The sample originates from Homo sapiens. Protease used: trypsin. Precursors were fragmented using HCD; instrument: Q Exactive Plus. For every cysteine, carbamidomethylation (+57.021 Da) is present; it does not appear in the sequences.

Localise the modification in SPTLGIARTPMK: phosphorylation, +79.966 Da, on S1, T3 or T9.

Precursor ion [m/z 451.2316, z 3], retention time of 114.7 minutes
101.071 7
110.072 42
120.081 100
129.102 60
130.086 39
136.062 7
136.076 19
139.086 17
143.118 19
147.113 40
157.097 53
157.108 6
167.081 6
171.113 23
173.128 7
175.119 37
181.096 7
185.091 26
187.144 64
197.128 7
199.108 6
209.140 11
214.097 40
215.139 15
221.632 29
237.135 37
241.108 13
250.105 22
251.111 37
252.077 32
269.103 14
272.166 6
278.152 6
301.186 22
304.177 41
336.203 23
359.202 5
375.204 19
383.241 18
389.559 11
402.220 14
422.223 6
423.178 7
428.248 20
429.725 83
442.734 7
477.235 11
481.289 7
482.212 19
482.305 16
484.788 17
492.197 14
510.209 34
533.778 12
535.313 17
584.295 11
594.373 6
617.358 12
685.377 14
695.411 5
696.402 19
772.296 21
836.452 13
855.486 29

Site assignment: T9 (SPTLGIART(ph)PMK). T9 accounts for y(8)^2+ at 477.235 and y(9)^2+ at 533.778, which T3 cannot do. Evidence: b(2) at 185.091, y(8)^2+ at 477.235 and y(9)^2+ at 533.778. Fits T9. Does not fit S1.

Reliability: almost certain, 99%
Labelled peaks: 129.102: y(1)-H2O, 130.086: y(1)-NH3, 147.113: y(1), 157.097: a(2), 167.081: b(2)-H2O, 185.091: b(2), 278.152: y(2), 375.204: y(3), 422.223: y(11)^3+, 428.248: y(8)-H3PO4^2+, 477.235: y(8)^2+, 484.788: y(9)-H3PO4^2+, 533.778: y(9)^2+, 535.313: y(10)-H3PO4^2+, 584.295: y(10)^2+, 685.377: y(6)-H3PO4, 855.486: y(8)-H3PO4